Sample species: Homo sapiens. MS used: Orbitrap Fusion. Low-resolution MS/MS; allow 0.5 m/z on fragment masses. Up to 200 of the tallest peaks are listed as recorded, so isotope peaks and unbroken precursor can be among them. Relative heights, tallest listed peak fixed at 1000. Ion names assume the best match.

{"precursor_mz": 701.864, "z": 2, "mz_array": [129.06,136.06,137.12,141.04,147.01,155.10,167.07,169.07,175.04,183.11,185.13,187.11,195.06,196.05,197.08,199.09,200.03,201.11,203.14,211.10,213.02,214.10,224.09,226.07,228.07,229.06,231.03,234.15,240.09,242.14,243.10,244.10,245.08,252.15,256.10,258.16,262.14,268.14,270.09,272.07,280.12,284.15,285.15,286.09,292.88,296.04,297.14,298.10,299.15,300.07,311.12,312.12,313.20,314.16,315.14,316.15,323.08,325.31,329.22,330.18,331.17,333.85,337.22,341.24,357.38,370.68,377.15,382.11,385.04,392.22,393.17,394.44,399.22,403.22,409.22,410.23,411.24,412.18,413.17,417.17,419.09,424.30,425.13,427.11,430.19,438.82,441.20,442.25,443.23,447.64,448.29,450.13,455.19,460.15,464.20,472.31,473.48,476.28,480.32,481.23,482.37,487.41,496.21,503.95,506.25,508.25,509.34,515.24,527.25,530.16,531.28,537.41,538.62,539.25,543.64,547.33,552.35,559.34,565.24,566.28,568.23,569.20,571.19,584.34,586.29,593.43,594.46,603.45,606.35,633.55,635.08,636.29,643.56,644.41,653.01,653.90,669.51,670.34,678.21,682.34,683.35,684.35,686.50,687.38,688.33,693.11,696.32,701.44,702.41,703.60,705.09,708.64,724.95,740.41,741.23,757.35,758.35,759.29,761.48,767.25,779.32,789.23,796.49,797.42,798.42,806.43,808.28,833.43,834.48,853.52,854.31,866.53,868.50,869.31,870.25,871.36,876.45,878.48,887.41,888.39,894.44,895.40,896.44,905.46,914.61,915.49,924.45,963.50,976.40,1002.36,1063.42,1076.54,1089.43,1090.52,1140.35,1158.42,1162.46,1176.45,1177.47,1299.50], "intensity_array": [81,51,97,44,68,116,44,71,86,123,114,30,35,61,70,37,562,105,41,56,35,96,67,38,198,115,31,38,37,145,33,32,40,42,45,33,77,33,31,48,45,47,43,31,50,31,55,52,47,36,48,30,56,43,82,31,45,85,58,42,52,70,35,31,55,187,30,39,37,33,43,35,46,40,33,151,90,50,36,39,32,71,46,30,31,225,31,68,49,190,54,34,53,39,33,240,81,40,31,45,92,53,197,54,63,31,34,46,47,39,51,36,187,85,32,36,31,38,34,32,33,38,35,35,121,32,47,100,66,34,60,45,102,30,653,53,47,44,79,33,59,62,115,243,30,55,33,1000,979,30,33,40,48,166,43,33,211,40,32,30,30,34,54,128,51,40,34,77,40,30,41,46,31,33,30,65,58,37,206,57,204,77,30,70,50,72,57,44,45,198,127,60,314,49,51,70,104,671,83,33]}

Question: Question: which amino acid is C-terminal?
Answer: The residue is arginine (R).

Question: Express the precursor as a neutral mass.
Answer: With 1.00728 as the proton mass, (m/z − 1.00728) × 2 = 1401.713 Da.

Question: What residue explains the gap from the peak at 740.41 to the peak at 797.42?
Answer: Taking the difference yields 57.01, in agreement with glycine (G), residue mass 57.02.

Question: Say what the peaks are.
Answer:
167.07 → y1-H2O
185.13 → y1
211.10 → b2-H2O
224.09 → y2-H2O
229.06 → b2
242.14 → y2
313.20 → y3
370.68 → y7++
392.22 → y4-H2O
393.17 → y4-NH3
410.23 → y4
482.37 → y10-H3PO4++
508.25 → b5-H3PO4
565.24 → b6-H3PO4
603.45 → y12-H3PO4++
606.35 → b5
653.01 → prec-H3PO4++
693.11 → prec-H2O++
740.41 → y7
741.23 → y7 13C
797.42 → y8
798.42 → y8 13C
894.44 → y9
963.50 → y10-H3PO4
976.40 → b9-NH3
1076.54 → y11-H3PO4

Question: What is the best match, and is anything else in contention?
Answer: VELS(+79.97)PGPPK(+8.01)PAGR(+10.01)
Confidence in the match: 99%

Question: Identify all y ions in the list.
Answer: y1, y2, y3, y4, y7, y8 and y9.

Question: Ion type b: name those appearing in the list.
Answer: b2 and b5.

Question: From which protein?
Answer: Pseudouridylate synthase RPUSD2 (RPUSD2, Q8IZ73), residues 65 to 77.